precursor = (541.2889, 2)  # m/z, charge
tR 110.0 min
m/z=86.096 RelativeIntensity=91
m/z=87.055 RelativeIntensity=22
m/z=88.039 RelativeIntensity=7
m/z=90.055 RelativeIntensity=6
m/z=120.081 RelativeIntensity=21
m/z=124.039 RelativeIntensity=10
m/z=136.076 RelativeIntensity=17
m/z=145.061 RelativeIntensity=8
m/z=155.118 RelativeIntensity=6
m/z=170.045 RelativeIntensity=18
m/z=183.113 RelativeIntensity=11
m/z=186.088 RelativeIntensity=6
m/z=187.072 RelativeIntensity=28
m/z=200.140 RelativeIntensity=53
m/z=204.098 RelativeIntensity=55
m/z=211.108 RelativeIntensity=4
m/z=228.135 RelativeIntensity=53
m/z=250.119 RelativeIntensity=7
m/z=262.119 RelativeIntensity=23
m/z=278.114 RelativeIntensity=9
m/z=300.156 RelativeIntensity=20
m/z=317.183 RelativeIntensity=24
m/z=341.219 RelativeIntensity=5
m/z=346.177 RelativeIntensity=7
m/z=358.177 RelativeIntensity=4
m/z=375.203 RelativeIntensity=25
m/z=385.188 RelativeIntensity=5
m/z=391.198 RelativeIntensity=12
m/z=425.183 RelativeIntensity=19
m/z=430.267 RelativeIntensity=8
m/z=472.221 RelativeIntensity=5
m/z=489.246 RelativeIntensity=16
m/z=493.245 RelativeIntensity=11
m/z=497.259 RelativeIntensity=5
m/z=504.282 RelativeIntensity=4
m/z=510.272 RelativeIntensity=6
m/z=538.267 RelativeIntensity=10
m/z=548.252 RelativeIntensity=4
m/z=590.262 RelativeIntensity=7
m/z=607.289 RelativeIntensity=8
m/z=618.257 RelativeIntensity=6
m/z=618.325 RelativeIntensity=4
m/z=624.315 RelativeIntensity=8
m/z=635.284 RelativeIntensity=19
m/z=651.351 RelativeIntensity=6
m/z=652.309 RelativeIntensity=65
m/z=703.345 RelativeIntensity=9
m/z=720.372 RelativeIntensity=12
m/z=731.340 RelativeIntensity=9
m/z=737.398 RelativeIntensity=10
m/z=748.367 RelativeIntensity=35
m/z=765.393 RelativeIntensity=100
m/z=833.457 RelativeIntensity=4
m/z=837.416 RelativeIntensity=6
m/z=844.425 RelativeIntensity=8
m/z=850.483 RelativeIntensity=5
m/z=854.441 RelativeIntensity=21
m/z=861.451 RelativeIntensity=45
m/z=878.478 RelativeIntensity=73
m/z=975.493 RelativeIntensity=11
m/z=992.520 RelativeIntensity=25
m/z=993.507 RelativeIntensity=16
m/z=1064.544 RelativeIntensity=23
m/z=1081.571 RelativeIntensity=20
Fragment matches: 90.055 y1 +A | 204.098 y2 +N | 317.183 y3 +L | 430.267 y4 +I | 854.441 y7 +FNY | 228.135 b2 +NL | 375.203 b3 +F | 489.246 b4 +N | 652.309 b5 +Y | 765.393 b6 +I | 878.478 b7 +L | 992.520 b8 +N | 186.088 y2-H2O | 187.072 y2-NH3 | 300.156 y3-NH3 | 837.416 y7-NH3 | 211.108 b2-NH3 | 358.177 b3-NH3 | 472.221 b4-NH3 | 635.284 b5-NH3 | 748.367 b6-NH3 | 861.451 b7-NH3 | 975.493 b8-NH3 | 87.055 a1 | 200.140 a2 | 624.315 a5 | 737.398 a6 | 850.483 a7 | 1081.571 parent | 250.119 int NY-CO | 262.119 int FN | 278.114 int NY | 341.219 int ILN | 391.198 int NYI | 425.183 int FNY | 504.282 int NYIL | 538.267 int LFNY | 86.096 imm(L/I) | 120.081 imm(F) | 136.076 imm(Y)
Possible identities:
* NLFNYILNA (0.99)
Elemental formula: C51H76N12O14
Monoisotopic mass: 1080.5604 Da
Precursor mass error: +2.6 ppm
Share of listed intensity explained: 83%
Backbone bonds with an ion: 7 of 8
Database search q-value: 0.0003
Organism: Homo sapiens
Order taken from the database: N1-L2

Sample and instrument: Organism of origin: Homo sapiens. No protease digestion was performed before the peptides were measured. Spectrometer: Orbitrap Fusion.